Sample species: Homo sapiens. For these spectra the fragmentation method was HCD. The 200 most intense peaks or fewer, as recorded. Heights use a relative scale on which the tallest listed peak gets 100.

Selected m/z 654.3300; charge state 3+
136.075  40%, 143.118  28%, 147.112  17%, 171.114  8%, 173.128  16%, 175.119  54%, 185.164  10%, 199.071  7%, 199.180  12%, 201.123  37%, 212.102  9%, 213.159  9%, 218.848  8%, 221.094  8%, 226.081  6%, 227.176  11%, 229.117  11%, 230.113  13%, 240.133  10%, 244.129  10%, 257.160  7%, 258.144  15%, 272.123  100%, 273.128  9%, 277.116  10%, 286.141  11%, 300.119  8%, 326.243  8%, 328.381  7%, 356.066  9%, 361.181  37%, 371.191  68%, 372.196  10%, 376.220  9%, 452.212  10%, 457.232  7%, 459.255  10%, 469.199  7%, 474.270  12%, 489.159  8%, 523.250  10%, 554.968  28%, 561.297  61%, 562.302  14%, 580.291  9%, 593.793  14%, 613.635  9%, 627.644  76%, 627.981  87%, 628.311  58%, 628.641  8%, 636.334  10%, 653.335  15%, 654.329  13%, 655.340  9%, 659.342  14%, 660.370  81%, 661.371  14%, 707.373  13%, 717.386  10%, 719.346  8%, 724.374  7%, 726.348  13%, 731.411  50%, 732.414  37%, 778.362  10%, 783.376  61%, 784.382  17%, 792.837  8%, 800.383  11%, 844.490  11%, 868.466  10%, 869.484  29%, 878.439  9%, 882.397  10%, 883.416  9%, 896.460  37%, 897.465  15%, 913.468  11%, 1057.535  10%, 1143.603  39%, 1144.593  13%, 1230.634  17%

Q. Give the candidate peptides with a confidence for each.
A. [Carbamyl]-DIVMTQSPDSLAVSLGER
Confidence: 90%

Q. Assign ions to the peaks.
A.
175.119  y1
361.181  y3
474.270  y4
561.297  y5
660.370  y6
731.411  y7
844.490  y8
1143.603  y11
1230.634  y12
272.123  b2
371.191  b3
457.232  y4-NH3
244.129  a2
654.329  precursor+++
143.118  internal AV-CO
171.114  internal AV
173.128  internal SL-CO
185.164  internal IV-CO
201.123  internal SL
212.102  internal TQ-H2O
213.159  internal IV
230.113  internal TQ
240.133  internal AVS-H2O
258.144  internal AVS
300.119  internal SPD
273.128  b2 13C
372.196  b3 13C
562.302  y5 13C
661.371  y6 13C
732.414  y7 13C

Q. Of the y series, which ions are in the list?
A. y1, y3, y4, y5, y6, y7, y8, y11 and y12.

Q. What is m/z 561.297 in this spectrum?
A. The peak at m/z 561.297 is the ion y5, which here means the last 5 residues (SLGER), charge 1+.

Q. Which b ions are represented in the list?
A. b2 and b3.

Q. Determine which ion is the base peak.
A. The signal at m/z 272.123 is annotated b2: the first 2 residues (DI), charge 1+.